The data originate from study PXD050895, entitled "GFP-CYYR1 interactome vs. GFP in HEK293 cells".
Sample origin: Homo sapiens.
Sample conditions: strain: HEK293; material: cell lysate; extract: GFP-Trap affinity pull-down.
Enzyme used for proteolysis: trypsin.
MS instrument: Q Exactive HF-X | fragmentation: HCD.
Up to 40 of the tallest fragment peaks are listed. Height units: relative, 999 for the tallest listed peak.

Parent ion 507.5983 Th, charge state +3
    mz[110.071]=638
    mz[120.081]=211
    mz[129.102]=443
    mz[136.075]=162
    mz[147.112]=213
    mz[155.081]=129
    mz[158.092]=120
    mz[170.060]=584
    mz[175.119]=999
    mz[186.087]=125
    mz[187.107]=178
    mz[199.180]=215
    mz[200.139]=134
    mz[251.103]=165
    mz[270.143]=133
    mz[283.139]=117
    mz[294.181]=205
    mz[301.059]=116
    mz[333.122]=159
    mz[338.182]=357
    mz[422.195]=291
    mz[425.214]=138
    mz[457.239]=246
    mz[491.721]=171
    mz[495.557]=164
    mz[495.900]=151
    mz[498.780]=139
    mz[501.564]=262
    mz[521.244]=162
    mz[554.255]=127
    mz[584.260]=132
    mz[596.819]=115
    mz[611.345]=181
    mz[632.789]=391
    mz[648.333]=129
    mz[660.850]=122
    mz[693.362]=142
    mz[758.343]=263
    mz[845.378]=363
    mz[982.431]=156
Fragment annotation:
mz,ion
120.08,F immonium
129.10,y(1)-H2O
147.11,y(1)
338.18,y(6)-H2O(2+)
596.82,y(10)(2+)
660.85,y(11)(2+)
693.36,y(6)
Proposed sequence: EAQERLTGDAFRK
ID confidence: probable
Monoisotopic mass: 1519.7743 Da
Bonds covered: 4 of 12
Organism: Homo sapiens
Order not fixed by the main ion series: E1-A2, E4-T7, G8-R12
Looks chimeric with: QGAPGQHSGFEYSR, 3+, precursor 507.57. Ions: y(1) 175.12, b(2) 186.09, y(3) 425.21, y(4) 554.26, y(6) 758.34, y(7) 845.38, y(8) 982.43